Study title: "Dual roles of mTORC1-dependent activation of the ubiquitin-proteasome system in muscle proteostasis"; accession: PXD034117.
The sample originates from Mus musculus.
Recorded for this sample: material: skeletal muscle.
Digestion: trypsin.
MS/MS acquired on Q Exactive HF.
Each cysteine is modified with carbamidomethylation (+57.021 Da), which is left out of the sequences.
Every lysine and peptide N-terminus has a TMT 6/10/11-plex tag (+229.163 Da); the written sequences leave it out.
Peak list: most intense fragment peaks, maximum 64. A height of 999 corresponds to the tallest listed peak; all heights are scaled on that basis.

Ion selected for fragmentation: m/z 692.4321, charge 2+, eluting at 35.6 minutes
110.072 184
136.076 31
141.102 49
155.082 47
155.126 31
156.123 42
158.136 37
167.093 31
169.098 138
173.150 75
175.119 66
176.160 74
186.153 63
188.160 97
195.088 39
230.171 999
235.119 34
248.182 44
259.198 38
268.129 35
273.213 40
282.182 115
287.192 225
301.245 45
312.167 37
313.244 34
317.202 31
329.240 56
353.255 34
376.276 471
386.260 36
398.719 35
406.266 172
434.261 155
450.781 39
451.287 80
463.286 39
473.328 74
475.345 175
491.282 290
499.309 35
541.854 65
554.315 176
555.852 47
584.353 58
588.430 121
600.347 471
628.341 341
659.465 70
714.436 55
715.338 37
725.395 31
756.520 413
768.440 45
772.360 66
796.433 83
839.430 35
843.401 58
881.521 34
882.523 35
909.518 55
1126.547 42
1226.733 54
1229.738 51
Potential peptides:
* GFGHPALVK (prob. 99%)
PTMs: only the fixed ones
Monoisotopic mass: 1382.8440 Da
Matched intensity: 72%
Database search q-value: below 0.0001
Species: Mus musculus
Stretches of unproven order: none
Fragment annotation: intact tag (230.171); y1 (376.276); a4 (600.347); y5 (756.520); b4 (628.341); b3 (491.282); b1 (287.192); imm. H (110.072); y2 (475.345); a2 (406.266); b2 (434.261); PA internal (169.098); y3 (588.430); PAL internal (282.182); b6 (796.433); y4 (659.465); b7 (909.518); PA-CO internal (141.102); a6 (768.440); GH internal (195.088); a3 (463.286); a1 (259.198); b6^2 (398.719); a7 isotope (882.523); a7 (881.521); HP internal (235.119); b5 (725.395); GH-CO internal (167.093)